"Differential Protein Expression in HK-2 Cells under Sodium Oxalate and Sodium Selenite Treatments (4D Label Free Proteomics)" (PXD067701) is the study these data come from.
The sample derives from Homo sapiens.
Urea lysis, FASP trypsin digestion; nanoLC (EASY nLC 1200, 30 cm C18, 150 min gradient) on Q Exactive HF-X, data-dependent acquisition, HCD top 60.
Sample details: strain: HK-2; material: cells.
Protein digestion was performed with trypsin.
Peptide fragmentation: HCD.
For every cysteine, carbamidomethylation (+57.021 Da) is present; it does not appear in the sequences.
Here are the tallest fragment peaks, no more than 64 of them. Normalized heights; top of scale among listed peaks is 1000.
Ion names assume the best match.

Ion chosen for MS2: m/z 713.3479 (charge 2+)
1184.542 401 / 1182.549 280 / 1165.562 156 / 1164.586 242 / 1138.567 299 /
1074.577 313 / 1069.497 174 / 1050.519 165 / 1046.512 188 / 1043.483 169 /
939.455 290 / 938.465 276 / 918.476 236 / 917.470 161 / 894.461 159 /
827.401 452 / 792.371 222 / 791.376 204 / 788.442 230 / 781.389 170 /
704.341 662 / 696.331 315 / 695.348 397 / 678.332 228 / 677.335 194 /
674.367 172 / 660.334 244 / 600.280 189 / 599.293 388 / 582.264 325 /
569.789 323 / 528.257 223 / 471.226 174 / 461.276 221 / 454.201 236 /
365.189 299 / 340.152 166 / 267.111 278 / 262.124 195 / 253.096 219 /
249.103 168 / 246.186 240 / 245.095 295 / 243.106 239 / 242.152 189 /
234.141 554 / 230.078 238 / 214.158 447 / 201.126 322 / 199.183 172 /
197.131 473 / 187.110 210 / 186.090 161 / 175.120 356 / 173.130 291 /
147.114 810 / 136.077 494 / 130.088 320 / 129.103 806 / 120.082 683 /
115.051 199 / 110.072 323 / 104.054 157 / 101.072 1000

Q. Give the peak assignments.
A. a1 101.072, immonium M 104.054, y1-H2O 129.103, y1-NH3 130.088, immonium Y 136.077, y1 147.114, a2 214.158, int. DN 230.078, b2 242.152, b3-NH3 340.152, y3 365.189, b4-NH3 454.201, b4 471.226, y4 528.257, y5-NH3 582.264, y5 599.293, b6-NH3 695.348, prec-H2O++ 704.341, b7 827.401, b9-H2O 1043.483, y9 1069.497, y10 1184.542

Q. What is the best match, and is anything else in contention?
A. QLDNQLDAYMSK
ID confidence: 0.99

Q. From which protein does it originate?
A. Chromatin target of PRMT1 protein (CHTOP, Q9Y3Y2), residues 215 to 226.